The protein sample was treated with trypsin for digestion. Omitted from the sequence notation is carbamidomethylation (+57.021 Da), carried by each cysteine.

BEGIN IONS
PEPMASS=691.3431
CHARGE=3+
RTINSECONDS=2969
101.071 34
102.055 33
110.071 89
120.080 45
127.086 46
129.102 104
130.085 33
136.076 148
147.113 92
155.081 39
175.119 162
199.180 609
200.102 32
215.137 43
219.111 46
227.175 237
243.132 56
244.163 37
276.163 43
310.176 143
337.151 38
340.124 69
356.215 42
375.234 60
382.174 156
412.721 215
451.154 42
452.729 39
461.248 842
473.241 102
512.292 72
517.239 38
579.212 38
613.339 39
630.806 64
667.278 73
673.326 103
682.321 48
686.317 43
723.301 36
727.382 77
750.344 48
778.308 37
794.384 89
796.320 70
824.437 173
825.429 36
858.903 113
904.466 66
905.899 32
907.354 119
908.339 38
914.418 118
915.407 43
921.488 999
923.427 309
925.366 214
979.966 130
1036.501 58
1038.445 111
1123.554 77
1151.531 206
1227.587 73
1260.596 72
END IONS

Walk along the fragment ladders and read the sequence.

Precursor (3+) at m/z 691.3431: neutral mass 2071.007 Da.

y ladder (C-terminus first), start = water + proton (19.018):
y1 175.119: +156.101 = R
y2 276.163: +101.044 = T
y3 375.234: +99.071 = V
y4 512.292: +137.058 = H
y5 613.339: +101.047 = T
y6 727.382: +114.043 = N
y7 824.437: +97.055 = P
y8 921.488: +97.051 = P
y10 1123.554: +202.066 = a gap (could be A + M, or D + S, in either order)
y11 1260.596: +137.042 = H
Final y -> MH+: 811.42 = a stretch that the mass alone does not identify

The b-ion series, read from the N-terminus, with a start of 1.007 (one proton):
b2 227.175: +226.168 = tentatively L/I + L/I
b3 356.215: +129.040 = E
b(n) 1036.501: +680.286 = a stretch that the mass alone does not identify
b(n) 1151.531: +115.030 = D

From b 356.215, y 1260.596 and the neutral mass: 456.21 = a stretch that the mass alone does not identify
From b 1036.501, y 1123.554 and the neutral mass: 87.03 = S

These steps get as far as <226.168>E<456.21>HSDPPNTHVTR, leaving the gaps open.

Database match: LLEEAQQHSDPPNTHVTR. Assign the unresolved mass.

Gap 226.168 -> LL (226.168)
Gap 456.21 -> EAQQ (456.197)
Calculated mass 2071.008 Da; observed 2071.007 Da.

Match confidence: 99%
Peak annotations: y8 at 921.488; y8^2 at 461.248; a2 at 199.180; y16^2 at 923.427; b2 at 227.175; y7^2 at 412.721; b10 at 1151.531; y7 at 824.437; y1 at 175.119; y17^2 at 979.966; y16-H2O^2 at 914.418; y15^2 at 858.903; b12^2 at 673.326; imm H at 110.071; y14^2 at 794.384; y10 at 1123.554; y6 at 727.382; y4 at 512.292; y11 at 1260.596; internal HSD at 340.124; y8-NH3 at 904.466; y11^2 at 630.806; y3 at 375.234; b9 at 1036.501; internal LE at 243.132; y13-NH3^2 at 750.344; y12-NH3^2 at 686.317; internal LE-CO at 215.137; y2 at 276.163; b3 at 356.215; y5 at 613.339; y8-NH3^2 at 452.729; imm Q at 101.071; imm E at 102.055; internal AQ at 200.102